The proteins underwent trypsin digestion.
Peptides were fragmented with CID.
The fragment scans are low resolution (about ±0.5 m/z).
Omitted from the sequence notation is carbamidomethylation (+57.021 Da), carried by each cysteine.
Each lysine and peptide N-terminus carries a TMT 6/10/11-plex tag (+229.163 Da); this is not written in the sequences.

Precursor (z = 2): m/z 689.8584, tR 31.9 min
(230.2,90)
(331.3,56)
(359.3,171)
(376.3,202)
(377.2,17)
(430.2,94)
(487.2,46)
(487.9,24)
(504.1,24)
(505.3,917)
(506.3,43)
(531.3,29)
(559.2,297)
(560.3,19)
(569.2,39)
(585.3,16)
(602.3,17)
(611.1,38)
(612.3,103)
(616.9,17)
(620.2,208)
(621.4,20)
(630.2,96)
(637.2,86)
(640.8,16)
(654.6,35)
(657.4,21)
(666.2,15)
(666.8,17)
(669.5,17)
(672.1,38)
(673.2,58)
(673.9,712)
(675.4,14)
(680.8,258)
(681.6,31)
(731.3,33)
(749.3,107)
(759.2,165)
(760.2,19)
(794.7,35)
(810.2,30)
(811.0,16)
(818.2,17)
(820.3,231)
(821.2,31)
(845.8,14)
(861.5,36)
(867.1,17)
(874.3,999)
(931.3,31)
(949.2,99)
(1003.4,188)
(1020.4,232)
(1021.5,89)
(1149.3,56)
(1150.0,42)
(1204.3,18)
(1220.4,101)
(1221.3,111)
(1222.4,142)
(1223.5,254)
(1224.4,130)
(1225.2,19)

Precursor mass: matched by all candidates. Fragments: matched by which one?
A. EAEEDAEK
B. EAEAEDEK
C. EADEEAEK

Which one? B, EAEAEDEK. Number of matched b and y ions: 10 for A, 14 for B and 9 for C.

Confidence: 0.99
Peak labels: y1 376.3 | y2 505.3 | y3 620.2 | y4 749.3 | y5 820.3 | y7 1020.4 | b2 430.2 | b3 559.2 | b4 630.2 | b5 759.2 | b6 874.3 | y2-H2O 487.2 | y6-H2O 931.3 | b4-H2O 612.3 | a3 531.3 | b1 or y1-NH3 359.3 | b7 or y7-NH3 1003.4 | precursor-H2O++ 680.8 | y1 M+1 377.2 | y2 M+1 506.3 | b3 M+1 560.3 | y3 M+1 621.4 | b5 M+1 760.2 | y5 M+1 821.2 | y7 M+1 1021.5